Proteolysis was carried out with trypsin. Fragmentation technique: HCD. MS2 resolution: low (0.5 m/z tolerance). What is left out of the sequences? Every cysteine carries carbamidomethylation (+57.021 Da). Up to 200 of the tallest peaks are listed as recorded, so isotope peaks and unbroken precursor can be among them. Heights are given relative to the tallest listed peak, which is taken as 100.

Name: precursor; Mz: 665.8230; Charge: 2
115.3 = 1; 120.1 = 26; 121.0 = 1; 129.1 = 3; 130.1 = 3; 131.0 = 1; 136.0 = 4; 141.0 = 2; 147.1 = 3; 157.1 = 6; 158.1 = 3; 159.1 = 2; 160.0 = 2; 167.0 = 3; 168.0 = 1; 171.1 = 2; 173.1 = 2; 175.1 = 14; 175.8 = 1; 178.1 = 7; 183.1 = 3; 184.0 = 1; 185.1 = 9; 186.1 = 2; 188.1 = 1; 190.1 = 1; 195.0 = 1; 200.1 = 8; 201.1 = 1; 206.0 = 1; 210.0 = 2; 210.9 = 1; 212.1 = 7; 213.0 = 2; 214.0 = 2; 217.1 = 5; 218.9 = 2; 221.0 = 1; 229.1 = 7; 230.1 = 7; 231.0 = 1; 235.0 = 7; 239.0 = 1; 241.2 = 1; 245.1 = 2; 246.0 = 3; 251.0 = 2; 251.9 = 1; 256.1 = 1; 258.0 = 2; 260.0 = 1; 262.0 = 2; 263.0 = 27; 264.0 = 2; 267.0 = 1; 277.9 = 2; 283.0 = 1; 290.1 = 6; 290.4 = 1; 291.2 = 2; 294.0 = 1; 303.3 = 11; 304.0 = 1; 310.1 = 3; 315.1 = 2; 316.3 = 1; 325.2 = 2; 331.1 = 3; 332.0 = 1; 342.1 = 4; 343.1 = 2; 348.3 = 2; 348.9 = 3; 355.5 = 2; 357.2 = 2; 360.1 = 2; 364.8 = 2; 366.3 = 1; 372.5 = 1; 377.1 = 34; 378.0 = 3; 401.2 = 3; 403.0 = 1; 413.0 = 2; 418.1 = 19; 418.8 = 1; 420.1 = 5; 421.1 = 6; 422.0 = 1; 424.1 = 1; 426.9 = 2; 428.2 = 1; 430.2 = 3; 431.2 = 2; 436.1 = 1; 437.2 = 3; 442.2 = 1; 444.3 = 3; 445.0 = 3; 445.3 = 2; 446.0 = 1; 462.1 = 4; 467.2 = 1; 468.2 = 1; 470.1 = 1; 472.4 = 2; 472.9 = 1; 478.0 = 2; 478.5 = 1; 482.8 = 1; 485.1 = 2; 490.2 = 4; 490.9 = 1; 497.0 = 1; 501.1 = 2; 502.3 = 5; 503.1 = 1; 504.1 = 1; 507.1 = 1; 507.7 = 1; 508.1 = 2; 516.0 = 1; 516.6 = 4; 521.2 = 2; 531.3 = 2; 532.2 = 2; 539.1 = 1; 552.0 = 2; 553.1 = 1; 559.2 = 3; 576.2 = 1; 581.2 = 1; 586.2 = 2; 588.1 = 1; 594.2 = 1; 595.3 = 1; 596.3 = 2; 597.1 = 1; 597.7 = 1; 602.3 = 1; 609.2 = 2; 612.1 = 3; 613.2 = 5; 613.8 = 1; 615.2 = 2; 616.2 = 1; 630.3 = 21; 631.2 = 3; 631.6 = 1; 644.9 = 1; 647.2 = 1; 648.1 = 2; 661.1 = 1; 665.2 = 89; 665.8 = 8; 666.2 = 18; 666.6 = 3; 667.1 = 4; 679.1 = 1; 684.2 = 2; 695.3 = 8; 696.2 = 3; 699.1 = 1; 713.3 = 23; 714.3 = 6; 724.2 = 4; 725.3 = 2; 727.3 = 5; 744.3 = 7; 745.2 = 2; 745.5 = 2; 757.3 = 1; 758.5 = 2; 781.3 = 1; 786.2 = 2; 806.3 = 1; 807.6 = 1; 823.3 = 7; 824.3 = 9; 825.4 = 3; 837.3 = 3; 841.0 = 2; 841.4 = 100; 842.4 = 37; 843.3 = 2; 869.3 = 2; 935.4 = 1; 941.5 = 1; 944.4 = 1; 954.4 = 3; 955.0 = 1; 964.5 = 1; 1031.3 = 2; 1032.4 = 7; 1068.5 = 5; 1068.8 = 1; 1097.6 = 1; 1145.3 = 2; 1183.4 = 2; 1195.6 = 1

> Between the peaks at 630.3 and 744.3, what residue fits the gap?
With a residue mass of 114.0, asparagine (N) matches the gap of 114.0.

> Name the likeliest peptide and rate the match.
FDNLPNPDDRK
Confidence: 99%

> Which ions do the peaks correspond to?
147.1 → y1+ +K
303.3 → y2+ +R
418.1 → y3+ +D
630.3 → y5+ +PD
744.3 → y6+ +N
841.4 → y7+ +P
954.4 → y8+ +L
1068.5 → y9+ +N
263.0 → b2+ +FD
377.1 → b3+ +N
490.2 → b4+ +L
129.1 → y1-H2O+
401.2 → y3-NH3+
613.2 → y5-NH3+
727.3 → y6-NH3+
823.3 → y7-H2O+
824.3 → y7-NH3+
235.0 → a2+
462.1 → a4+
378.0 → b3+ 13C
631.2 → y5+ 13C
745.2 → y6+ 13C
825.4 → y7-NH3+ 13C
842.4 → y7+ 13C

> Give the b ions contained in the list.
b2, b3 and b4.

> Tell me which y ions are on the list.
y1, y2, y3, y5, y6, y7, y8 and y9.